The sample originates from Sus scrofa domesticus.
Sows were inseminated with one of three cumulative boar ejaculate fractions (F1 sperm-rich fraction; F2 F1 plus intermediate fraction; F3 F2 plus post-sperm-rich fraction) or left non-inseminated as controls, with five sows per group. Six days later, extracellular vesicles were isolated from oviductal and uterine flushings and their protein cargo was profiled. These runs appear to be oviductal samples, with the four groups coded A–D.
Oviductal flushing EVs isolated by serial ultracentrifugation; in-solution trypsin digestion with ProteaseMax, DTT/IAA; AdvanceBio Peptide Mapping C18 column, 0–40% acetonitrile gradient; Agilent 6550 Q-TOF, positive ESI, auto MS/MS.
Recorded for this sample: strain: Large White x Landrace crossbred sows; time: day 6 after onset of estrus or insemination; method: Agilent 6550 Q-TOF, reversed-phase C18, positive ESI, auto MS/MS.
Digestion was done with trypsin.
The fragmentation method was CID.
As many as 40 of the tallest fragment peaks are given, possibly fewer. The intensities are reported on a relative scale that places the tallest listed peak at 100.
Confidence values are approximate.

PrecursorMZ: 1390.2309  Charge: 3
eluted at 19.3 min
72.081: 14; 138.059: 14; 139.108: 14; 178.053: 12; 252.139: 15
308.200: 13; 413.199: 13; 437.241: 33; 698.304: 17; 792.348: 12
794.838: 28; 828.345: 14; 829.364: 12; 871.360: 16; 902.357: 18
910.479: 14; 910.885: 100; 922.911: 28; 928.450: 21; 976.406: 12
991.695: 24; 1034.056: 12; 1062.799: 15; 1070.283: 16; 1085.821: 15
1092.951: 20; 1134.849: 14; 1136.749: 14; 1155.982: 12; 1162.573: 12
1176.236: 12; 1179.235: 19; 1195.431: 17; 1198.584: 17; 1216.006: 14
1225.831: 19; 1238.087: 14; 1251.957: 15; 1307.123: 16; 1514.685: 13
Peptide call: LGLGIDEDDPTADDSSAAVTEEM(ox)PPLEGDDDTSRM(ox)EEVD
Conf.: 0.60
Not ruled out: something unlisted (prob. 0.40)
Measured neutral mass: 4167.671 Da
Peak labels:
72.081: 14 [imm(V)]; 138.059: 14 [none]; 139.108: 14 [none]; 178.053: 12 [none]; 252.139: 15 [none]
308.200: 13 [none]; 413.199: 13 [none]; 437.241: 33 [PPLE internal]; 698.304: 17 [none]; 792.348: 12 [none]
794.838: 28 [none]; 828.345: 14 [none]; 829.364: 12 [none]; 871.360: 16 [none]; 902.357: 18 [y16-NH3^2]
910.479: 14 [none]; 910.885: 100 [y16^2]; 922.911: 28 [none]; 928.450: 21 [none]; 976.406: 12 [none]
991.695: 24 [none]; 1034.056: 12 [none]; 1062.799: 15 [none]; 1070.283: 16 [none]; 1085.821: 15 [none]
1092.951: 20 [none]; 1134.849: 14 [none]; 1136.749: 14 [none]; 1155.982: 12 [none]; 1162.573: 12 [none]
1176.236: 12 [none]; 1179.235: 19 [none]; 1195.431: 17 [y10-NH3]; 1198.584: 17 [none]; 1216.006: 14 [none]
1225.831: 19 [none]; 1238.087: 14 [none]; 1251.957: 15 [none]; 1307.123: 16 [none]; 1514.685: 13 [none]